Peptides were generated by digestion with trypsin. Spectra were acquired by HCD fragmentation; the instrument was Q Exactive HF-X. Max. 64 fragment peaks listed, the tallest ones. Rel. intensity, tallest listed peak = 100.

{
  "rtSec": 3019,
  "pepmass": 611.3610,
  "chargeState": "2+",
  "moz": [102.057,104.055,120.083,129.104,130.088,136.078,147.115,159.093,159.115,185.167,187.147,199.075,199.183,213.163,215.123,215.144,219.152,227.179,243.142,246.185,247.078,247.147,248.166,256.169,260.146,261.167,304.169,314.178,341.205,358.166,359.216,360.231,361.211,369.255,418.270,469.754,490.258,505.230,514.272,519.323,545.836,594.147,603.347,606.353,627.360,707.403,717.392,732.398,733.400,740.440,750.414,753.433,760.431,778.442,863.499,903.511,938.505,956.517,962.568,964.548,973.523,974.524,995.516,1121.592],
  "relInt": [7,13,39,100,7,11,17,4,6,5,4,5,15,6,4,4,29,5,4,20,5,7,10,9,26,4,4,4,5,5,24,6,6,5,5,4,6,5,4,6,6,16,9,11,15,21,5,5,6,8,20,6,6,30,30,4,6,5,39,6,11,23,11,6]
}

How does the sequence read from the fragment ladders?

The precursor's neutral mass is 1220.707 Da, given m/z 611.3610 and charge 2+.

The y-ion series, read from the C-terminus, with a start of 19.018 (water plus a proton):
y1 147.115: +128.097 = K
y2 246.185: +99.070 = V
y3 361.211: +115.026 = D
y4 490.258: +129.047 = E
y5 603.347: +113.089 = L/I
y6 750.414: +147.067 = F
y7 863.499: +113.085 = L/I
y8 962.568: +99.069 = V
Last y ion to whole peptide (MH+): 259.15 = maybe K + M; order not shown

Here is the b series, read from the N-terminus and starting from a proton (1.007):
b2 260.146: +259.139 = maybe K + M; order not shown
b3 359.216: +99.070 = V

Putting the steps together: [gap 259.139]VLFLEDVK. This is not a full sequence. Read L as L or I.

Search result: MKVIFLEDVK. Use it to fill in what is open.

259.139 Da is MK, whose residues add up to 259.135.
Its calculated mass is 1220.684 Da, and the precursor gives 1220.707.

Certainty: 0.99
Labelled peaks:
102.057,imm. E
104.055,imm. M
120.083,imm. F
129.104,y1-H2O+
130.088,y1-NH3+
147.115,y1+
246.185,y2+
260.146,b2+
341.205,b3-H2O+
358.166,int. LED
359.216,b3+
360.231,int. VIF
361.211,y3+
490.258,y4+
545.836,y9++
603.347,y5+
732.398,y6-H2O+
750.414,y6+
863.499,y7+
962.568,y8+
Probable co-eluting peptide: ANKAELIESVATSTGLTK (3+), giving y4+ 418.270, b5+ 514.272, y5+ 519.323, y6+ 606.353, y7+ 707.403, b7+ 740.440, y8+ 778.442, b9+ 956.517, y10+ 964.548